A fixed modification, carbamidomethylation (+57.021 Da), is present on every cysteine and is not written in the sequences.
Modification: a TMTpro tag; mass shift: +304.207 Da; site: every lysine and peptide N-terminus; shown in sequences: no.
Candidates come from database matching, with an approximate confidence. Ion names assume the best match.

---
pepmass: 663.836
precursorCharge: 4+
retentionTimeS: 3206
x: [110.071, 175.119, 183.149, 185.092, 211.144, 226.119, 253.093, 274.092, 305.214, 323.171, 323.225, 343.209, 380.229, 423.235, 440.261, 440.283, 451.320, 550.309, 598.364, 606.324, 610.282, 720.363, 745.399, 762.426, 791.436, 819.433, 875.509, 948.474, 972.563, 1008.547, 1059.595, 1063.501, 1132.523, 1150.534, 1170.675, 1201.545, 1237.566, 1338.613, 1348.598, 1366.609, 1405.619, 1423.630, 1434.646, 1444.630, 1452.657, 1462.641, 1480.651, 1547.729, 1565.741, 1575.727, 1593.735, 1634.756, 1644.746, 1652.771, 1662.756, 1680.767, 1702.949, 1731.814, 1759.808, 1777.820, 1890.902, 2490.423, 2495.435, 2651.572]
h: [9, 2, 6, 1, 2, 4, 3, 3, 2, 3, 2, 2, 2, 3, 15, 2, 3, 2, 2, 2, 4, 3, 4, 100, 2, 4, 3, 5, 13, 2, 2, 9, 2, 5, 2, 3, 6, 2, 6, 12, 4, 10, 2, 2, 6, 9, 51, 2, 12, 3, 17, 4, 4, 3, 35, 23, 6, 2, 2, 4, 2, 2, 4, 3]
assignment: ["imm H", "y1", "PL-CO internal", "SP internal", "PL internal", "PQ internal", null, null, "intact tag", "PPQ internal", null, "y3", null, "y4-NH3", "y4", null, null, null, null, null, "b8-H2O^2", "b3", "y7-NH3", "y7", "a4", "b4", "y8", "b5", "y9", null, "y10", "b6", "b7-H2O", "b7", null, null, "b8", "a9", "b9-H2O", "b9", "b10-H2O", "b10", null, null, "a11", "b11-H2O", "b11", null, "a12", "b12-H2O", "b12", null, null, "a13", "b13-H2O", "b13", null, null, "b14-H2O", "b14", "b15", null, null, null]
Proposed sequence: HDYVEDSSEGGLSPLPPQPPAR [confident]
PTMs: only the fixed ones | Molecular formula: C110[13C]7H179N29[15N]2O39 | Explained intensity: 88% | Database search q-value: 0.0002 | Source protein: Protein bassoon (Bsn, O88778) | Species: Rattus norvegicus | Neutral mass: 2651.315 Da | Order not fixed by the main ion series: H1-Y3, P16-Q18, P20-A21

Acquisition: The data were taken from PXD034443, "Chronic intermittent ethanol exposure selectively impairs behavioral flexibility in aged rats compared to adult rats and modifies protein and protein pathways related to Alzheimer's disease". The origin of the sample is Rattus norvegicus. Experimental condition: material: hippocampus; time: young adult (8 weeks old at start); tmt mix: ethanol gavage and water gavage rats; fraction: 12. For digestion, trypsin was used. Instrument for these spectra: Q Exactive HF.